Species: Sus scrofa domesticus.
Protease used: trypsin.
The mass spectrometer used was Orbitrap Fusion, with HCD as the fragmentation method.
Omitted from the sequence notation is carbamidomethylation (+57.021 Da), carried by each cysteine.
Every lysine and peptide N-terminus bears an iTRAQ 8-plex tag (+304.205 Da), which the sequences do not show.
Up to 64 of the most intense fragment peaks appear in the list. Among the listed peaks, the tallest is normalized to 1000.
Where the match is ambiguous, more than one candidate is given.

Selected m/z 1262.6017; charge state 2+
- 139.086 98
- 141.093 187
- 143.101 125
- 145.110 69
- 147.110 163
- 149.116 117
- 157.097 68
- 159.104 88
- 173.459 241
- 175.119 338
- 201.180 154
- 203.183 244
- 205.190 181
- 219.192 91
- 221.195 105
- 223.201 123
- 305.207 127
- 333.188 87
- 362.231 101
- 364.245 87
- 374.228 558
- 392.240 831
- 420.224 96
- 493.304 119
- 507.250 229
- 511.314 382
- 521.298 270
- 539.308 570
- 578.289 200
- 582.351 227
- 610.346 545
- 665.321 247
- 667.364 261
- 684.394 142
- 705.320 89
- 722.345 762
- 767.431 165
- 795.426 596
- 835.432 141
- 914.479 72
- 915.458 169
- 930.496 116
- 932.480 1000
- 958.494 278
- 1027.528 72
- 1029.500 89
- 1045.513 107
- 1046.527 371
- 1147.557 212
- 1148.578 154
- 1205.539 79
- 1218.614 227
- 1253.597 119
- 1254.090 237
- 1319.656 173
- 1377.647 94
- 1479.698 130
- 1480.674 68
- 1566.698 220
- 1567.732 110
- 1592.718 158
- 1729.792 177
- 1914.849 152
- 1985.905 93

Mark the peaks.
175.12 (y1), 333.19 (y3), 364.25 (a1), 392.24 (b1), 420.22 (y4), 507.25 (y5), 511.31 (a2), 521.30 (b2-H2O), 539.31 (b2), 578.29 (y6), 582.35 (a3), 610.35 (b3), 665.32 (y7), 667.36 (b4), 705.32 (y8-NH3), 722.35 (y8), 767.43 (a5), 795.43 (b5), 835.43 (y9), 914.48 (y10-H2O), 915.46 (y10-NH3), 930.50 (a6), 932.48 (y10), 958.49 (b6), 1027.53 (b7-H2O), 1029.50 (y11-NH3), 1045.51 (b7), 1046.53 (y11), 1147.56 (y12), 1205.54 (b8), 1218.61 (y13), 1253.60 (precursor-H2O++), 1254.09 (precursor-NH3++), 1319.66 (y14), 1377.65 (b10), 1479.70 (y15), 1566.70 (y16), 1592.72 (b12), 1729.79 (y17), 1914.85 (y19), 1985.91 (y20)

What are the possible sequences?
SFAGQYSCTATNPIGSASSSAR - 99%

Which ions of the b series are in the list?
b1, b2, b3, b4, b5, b6, b7, b8, b10 and b12.

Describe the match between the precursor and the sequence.
From the calculated m/z, 1262.6056, an error of -3.1 ppm follows.

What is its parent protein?
Titin (A0A480SN35), residues 3589 to 3610; it is shared, with other genes numbering 4.

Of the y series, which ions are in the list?
y1, y3, y4, y5, y6, y7, y8, y9, y10, y11, y12, y13, y14, y15, y16, y17, y19 and y20.